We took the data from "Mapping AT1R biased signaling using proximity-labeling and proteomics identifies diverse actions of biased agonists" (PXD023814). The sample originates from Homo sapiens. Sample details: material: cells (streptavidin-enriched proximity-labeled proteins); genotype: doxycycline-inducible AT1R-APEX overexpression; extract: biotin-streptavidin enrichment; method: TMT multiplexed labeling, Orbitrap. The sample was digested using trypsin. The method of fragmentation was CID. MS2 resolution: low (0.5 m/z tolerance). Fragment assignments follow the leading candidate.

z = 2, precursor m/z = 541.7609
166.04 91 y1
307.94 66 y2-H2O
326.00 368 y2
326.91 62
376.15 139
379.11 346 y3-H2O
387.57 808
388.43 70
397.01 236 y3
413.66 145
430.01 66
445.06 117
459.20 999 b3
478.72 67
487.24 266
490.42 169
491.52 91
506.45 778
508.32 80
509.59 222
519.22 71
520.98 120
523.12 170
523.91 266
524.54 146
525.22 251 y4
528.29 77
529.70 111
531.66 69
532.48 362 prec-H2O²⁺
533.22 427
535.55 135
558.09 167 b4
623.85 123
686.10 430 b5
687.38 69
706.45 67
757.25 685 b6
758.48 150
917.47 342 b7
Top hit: (tmt)-DGGVQAC(cam)F (0.99)
Modified residues: a TMT 6/10/11-plex tag on the N-terminus and carbamidomethylation on C7; Matched intensity: 46%; Cleavages seen: 5 of 7; Peptide ends: one end was not made by the enzyme